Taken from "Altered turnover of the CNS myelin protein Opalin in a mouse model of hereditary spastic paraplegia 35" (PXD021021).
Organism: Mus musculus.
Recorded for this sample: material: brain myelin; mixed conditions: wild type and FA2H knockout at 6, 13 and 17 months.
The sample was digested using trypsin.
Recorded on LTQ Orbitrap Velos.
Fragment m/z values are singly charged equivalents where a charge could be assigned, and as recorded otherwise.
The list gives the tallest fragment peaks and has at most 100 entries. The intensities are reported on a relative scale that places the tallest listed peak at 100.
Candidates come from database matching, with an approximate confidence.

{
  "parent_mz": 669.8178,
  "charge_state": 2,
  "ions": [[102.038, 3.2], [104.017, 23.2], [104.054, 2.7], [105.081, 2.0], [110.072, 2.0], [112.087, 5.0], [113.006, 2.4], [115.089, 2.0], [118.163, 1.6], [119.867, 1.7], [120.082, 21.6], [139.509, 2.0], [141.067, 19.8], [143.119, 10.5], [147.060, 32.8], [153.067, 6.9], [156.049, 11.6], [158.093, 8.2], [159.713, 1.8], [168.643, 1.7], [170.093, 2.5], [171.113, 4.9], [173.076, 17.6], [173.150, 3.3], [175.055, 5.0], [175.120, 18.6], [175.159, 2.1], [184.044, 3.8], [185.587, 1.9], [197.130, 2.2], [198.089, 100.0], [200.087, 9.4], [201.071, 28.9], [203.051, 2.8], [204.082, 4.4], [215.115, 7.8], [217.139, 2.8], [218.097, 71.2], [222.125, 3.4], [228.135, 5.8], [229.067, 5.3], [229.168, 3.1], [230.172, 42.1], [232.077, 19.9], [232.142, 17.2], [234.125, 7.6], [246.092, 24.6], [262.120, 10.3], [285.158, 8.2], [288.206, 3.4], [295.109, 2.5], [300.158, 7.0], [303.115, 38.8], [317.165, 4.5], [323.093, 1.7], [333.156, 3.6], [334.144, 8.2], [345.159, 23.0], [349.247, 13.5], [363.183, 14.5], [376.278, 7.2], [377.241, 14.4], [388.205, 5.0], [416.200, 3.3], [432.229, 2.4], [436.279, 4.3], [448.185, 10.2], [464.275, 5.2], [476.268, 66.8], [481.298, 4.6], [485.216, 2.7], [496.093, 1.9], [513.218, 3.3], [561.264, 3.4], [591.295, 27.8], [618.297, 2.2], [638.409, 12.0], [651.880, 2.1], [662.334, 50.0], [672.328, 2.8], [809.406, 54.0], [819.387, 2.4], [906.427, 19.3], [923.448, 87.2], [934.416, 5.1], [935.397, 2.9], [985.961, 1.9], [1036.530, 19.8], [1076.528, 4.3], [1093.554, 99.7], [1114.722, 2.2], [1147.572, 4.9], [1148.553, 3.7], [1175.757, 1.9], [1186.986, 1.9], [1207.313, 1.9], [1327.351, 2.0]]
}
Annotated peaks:
mz,ion
175.120,y1+
232.142,y2+
363.183,y3+
476.268,y4+
591.295,y5+
662.334,y6+
809.406,y7+
923.448,y8+
1036.530,y9+
1093.554,y10+
246.092,b2+
303.115,b3+
416.200,b4+
158.093,y1-NH3+
215.115,y2-NH3+
906.427,y8-NH3+
1076.528,y10-NH3+
513.218,b5-NH3+
218.097,a2+
388.205,a4+
143.119,internal-GL-CO
171.113,internal-GL
204.082,internal-C(pam)G-CO
228.135,internal-LN
232.077,internal-C(pam)G
234.125,internal-NF-CO
262.120,internal-NF
285.158,internal-GLN
300.158,internal-ADL
333.156,internal-NFA
334.144,internal-FAD
345.159,internal-C(pam)GL
432.229,internal-GLNF
448.185,internal-NFAD
104.054,immonium M
112.087,immonium R-NH3
120.082,immonium F
Putative peptide: AC(pam)GLNFADLMGR (99%)
Modifications: propionamide on C2 | Monoisotopic mass: 1337.6220 Da | Error: -0.7 ppm | Bond coverage: 10 of 11 | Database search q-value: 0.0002 | Protein's organism: Mus musculus | Neutral mass: 1337.621 Da | Order taken from the database: A1-C2